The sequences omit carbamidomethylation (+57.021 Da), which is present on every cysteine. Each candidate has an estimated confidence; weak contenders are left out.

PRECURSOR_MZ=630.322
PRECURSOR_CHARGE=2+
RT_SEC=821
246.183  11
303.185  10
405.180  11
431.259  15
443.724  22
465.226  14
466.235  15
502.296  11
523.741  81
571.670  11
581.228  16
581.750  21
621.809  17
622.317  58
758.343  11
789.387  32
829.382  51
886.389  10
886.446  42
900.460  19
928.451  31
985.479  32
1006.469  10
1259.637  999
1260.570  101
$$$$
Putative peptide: PRPDYEAVGQK
Match confidence: 0.90
Close rivals: none found
PTMs: none | Calculated monoisotopic mass: 1258.6306 Da | Intensity explained: 72% | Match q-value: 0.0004 | Source protein: Beta-barrel porin type 2 (CCNA_00162, A0A0H3C3X1) | Location: 42-52 | Protein's organism: Caulobacter vibrioides | Precursor neutral mass: 1258.629 Da | Order not fixed by the main ion series: P1-R2, P3-D4, Y5-E6, Q10-K11
Peak labels:
| m/z | ion |
|---|---|
| 431.259 | y4+ |
| 466.235 | b4+ |
| 502.296 | y5+ |
| 621.809 | p-NH3++ |
| 758.343 | b6+ |
| 829.382 | b7+ |
| 928.451 | b8+ |
| 985.479 | b9+ |
| 1006.469 | y9+ |
| 1259.637 | p+ |

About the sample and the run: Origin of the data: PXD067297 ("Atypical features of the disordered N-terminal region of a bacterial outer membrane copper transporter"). Sample organism: Caulobacter vibrioides NA1000. Conditions of this sample: strain: NA1000; medium: PYE. Proteolysis: trypsin. Acquired on timsTOF Pro.